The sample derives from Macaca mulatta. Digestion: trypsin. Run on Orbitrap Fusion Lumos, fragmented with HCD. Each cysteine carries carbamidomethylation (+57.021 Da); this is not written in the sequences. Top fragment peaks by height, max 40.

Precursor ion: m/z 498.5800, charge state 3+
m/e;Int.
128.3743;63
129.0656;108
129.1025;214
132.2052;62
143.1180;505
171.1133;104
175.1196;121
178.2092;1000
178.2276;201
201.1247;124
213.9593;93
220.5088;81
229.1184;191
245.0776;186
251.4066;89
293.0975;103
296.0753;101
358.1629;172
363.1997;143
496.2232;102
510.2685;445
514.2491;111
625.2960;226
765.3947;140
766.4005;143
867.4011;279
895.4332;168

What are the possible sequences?
GLIDEVNQDFTSR
Estimated confidence: 99%

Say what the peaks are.
a2 at 143.1180 | b2 at 171.1133 | y1 at 175.1196 | internal IDE at 358.1629 | y3 at 363.1997 | y4 at 510.2685 | y5 at 625.2960 | y7 at 867.4011